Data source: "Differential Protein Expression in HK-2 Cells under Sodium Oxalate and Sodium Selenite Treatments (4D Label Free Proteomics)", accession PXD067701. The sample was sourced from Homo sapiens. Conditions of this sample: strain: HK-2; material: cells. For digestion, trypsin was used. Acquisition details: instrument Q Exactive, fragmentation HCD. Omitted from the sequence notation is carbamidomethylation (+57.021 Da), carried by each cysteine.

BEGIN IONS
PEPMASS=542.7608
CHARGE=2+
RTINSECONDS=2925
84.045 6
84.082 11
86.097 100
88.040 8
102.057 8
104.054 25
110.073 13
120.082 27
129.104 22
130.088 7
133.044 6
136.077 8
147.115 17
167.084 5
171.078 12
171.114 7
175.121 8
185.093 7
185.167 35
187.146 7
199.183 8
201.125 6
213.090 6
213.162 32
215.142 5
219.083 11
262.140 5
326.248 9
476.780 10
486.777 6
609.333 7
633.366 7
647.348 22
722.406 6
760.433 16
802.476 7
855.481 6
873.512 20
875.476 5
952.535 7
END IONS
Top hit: DSCLSFLDK, moderate, 80%
Matched peaks: immonium L/I at 86.097, immonium F at 120.082, y1-H2O at 129.104, y1 at 147.115, immonium K-NH3 at 84.082, a1 at 88.040, y5 at 609.333, y1-NH3 at 130.088, immonium C(cam) at 133.044, y6 at 722.406, y2 at 262.140